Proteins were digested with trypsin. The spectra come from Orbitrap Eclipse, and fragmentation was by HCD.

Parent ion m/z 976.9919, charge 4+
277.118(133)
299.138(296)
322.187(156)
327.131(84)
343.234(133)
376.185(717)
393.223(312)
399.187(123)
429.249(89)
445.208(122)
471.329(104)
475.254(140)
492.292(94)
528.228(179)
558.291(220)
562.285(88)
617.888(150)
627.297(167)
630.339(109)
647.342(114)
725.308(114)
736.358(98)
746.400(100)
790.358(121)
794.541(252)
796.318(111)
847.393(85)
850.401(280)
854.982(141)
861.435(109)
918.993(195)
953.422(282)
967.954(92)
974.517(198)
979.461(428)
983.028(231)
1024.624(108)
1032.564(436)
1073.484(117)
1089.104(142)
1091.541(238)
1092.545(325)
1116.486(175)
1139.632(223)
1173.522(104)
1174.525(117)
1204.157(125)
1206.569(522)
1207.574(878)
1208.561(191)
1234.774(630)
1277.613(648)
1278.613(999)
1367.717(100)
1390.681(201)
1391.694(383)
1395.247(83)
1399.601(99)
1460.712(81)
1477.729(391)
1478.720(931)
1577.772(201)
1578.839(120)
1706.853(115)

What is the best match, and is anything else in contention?
YYPTAEEVYGPEVETIVQEEDTQPLTEPIIKPVK, confident

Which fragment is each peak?
y11 1234.77, y18^2+ 1032.56, a2 299.14, b8 953.42, y7 794.54, y17^2+ 983.03, y20^2+ 1139.63, y17-17^2+ 974.52, y16^2+ 918.99, int(PTAEE) 528.23, b9 1116.49, int(PTAEEV) 627.30, y11^2+ 617.89, y19^2+ 1089.10, y3 343.23, y21^2+ 1204.16, int(PTAE) 399.19, b10 isotope 1174.53, b6 725.31, y9 1024.62, b10 1173.52, y4 471.33, b12 1399.60, b2 327.13, y25^2+ 1395.25
Likely also present: VFEVSLADLQNDEVAFR [z=2] - y2 322.19, b3 376.19, y3 393.22, b4 475.25, y4 492.29, b5 562.29, y6 736.36, y7 850.40, b8 861.44, y9 1091.54, y10 1206.57, y11 1277.61, y13 1477.73